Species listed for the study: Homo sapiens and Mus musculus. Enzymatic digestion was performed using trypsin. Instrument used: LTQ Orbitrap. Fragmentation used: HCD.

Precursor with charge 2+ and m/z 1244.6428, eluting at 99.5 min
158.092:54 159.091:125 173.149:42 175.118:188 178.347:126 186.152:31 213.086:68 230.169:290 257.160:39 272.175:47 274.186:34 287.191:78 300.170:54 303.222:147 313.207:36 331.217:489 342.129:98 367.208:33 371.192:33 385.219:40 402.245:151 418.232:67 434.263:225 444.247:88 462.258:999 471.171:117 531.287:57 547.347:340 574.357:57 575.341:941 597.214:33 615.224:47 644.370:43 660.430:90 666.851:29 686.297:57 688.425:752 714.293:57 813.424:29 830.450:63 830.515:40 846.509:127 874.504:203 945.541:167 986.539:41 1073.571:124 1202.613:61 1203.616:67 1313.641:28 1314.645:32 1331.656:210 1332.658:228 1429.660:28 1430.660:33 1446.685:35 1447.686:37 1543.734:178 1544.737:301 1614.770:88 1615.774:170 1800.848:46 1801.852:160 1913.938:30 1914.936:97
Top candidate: [TMT6plex]-TMILWAPDEESGVWLEQVR - confident, 99%
Modifications: a TMT 6/10/11-plex tag on the N-terminus; Mass error: +1.6 ppm; Matched intensity: 89%; Observed mass: 2487.271 Da; Stretches of unproven order: G12-V13
Peak annotations: 462.26 = b2 | 575.34 = b3 | 688.43 = b4 | 331.22 = b1 | 547.35 = a3 | 1544.74 = y13 iso1 | 230.17 = cleaved tag | 1332.66 = y11 iso1 | 434.26 = a2 | 1331.66 = y11 | 874.50 = b5 | 175.12 = y1 | 1543.73 = y13 | 1615.77 = y14 iso1 | 945.54 = b6 | 402.25 = y3 | 303.22 = a1 | 846.51 = a5 | 159.09 = Imm-W | 1073.57 = y9 | 471.17 = int PDEE | 342.13 = int PDE | 660.43 = a4 | 1614.77 = y14 | 444.25 = b2-18 | 213.09 = int PD | 1203.62 = y10 iso1 | 830.45 = y6 | 1202.61 = y10 | 531.29 = y4 | 158.09 = y1-17 | 300.17 = int LW | 272.18 = int LW-28 | 615.22 = int PDEESG | 1800.85 = y15 | 644.37 = y5 | 986.54 = y8 | 385.22 = y3-17 | 257.16 = y2-17 | 1447.69 = y12 iso1 | 1446.69 = y12 | 274.19 = y2 | 371.19 = int LEQ | 1430.66 = y12-17 iso1 | 1314.65 = y11-18 iso1 | 1913.94 = y16 | 813.42 = y6-17 | 1313.64 = y11-18 | 1429.66 = y12-17